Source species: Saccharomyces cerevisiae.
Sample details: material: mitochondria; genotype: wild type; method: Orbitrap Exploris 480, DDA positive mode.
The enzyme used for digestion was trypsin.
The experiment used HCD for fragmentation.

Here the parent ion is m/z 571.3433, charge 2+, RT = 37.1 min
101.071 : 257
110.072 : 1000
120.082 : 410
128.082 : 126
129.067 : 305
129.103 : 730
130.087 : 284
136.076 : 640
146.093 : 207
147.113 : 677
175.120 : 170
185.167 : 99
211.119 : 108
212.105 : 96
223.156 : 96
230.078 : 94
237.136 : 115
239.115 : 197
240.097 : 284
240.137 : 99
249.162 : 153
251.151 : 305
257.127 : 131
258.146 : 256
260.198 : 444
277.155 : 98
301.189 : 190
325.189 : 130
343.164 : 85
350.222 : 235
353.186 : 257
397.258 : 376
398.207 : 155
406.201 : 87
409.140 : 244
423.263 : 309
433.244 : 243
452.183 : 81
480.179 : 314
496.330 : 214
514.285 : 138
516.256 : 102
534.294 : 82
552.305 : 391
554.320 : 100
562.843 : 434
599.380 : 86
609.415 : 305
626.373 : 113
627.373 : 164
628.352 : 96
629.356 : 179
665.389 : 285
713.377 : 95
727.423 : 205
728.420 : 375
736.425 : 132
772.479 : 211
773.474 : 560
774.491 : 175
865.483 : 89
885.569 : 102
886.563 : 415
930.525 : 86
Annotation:
147.113 y1 +K
260.198 y2 +L
397.258 y3 +H
496.330 y4 +V
609.415 y5 +L
772.479 y6 +Y
885.569 y7 +I
257.127 b2 +QQ
129.103 y1-H2O
130.087 y1-NH3
239.115 b2-H2O
240.097 b2-NH3
353.186 b3-NH3
516.256 b4-NH3
628.352 b5-H2O
727.423 b6-H2O
433.244 b7-NH3++
101.071 a1
562.843 parent-NH3++
350.222 internal LVH
110.072 Imm-H
136.076 Imm-Y
Match: QQIYLVHLK, secure
Mods: none | Theoretical neutral mass: 1140.6655 Da | Error: +5.7 ppm | Share of listed intensity explained: 49% | Cleavages seen: 7 of 8 | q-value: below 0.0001 | Measured neutral mass: 1140.672 Da